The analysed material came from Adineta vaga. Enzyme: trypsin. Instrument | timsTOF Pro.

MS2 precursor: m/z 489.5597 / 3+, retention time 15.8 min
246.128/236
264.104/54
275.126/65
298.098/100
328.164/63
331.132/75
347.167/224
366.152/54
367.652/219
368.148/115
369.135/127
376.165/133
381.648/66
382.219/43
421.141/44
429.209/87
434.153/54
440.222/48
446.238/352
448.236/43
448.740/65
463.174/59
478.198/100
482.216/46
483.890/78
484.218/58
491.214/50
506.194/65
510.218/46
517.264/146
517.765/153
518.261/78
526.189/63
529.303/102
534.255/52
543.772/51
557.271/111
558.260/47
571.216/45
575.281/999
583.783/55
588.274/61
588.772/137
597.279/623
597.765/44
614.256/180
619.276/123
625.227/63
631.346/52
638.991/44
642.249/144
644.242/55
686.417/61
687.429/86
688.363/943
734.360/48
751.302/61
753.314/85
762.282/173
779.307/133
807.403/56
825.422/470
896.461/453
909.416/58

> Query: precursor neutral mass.
The m/z less the proton mass (1.00728), all multiplied by 3, is 1465.657 Da.

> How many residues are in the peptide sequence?
The peptide has 12 residues.

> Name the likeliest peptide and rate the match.
C(+57.02)LC(+57.02)HAHLEVGDR [almost certain]

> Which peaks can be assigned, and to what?
246.128 → a2
298.098 → int. C(+57.02)H
347.167 → y3
369.135 → int. C(+57.02)HA
429.209 → y4-NH3
434.153 → b3
440.222 → y8-NH3²⁺
446.238 → y4
448.740 → y8²⁺
482.216 → int. LC(+57.02)HA
483.890 → prec-NH3³⁺
506.194 → int. C(+57.02)HAH
517.264 → y9²⁺
517.765 → y9²⁺ M+1
557.271 → y5-H2O
558.260 → y5-NH3
571.216 → b4
575.281 → y5
588.274 → y10-H2O²⁺
588.772 → y10-NH3²⁺
597.279 → y10²⁺
614.256 → a5
642.249 → b5
688.363 → y6
779.307 → b6
807.403 → y7-H2O
825.422 → y7
896.461 → y8

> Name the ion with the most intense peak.
The annotation at m/z 575.281 is y5, which stands for the last 5 residues (EVGDR), charge 1+.